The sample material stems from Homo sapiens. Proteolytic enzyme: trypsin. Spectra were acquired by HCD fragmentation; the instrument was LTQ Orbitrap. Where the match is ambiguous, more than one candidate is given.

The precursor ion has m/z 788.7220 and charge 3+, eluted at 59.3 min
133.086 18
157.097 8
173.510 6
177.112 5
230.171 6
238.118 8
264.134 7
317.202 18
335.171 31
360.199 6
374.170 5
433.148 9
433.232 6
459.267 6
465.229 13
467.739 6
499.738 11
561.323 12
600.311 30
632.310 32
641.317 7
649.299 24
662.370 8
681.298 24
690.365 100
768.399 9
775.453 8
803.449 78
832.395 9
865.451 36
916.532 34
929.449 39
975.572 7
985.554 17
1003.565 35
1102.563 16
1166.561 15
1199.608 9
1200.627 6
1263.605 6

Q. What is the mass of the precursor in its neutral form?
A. The calculation (m/z − 1.00728) × 3 returns 2363.144 Da.

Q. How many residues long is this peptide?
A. A total of 19 residues.

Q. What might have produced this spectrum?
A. {"[TMT6plex]-SPFEIISPPAS[Phospho]PPEM[Oxidation]VGQR": 0.99}

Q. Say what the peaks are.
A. {"690.365": "b4", "803.449": "b5", "929.449": "y8", "865.451": "y8-CH4SO", "1003.565": "b7", "916.532": "b6", "632.310": "y12-H3PO4²⁺", "681.298": "y12²⁺", "649.299": "y12-CH4SO²⁺", "317.202": "b1", "985.554": "b7-H2O", "1166.561": "y11-H3PO4", "465.229": "y8²⁺", "561.323": "b3", "499.738": "y9-H3PO4²⁺", "768.399": "y7-CH4SO", "832.395": "y7", "433.148": "internal PPAS[Phospho]", "157.097": "internal VG", "775.453": "a5", "662.370": "a4", "975.572": "a7", "230.171": "cleaved tag", "360.199": "y3", "459.267": "y4", "433.232": "y8-CH4SO²⁺", "1263.605": "y12-H3PO4", "374.170": "internal PFE"}

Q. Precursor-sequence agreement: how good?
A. Compared with the calculated m/z (788.7218), the error amounts to +0.3 ppm.

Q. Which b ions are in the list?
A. b1, b3, b4, b5, b6 and b7.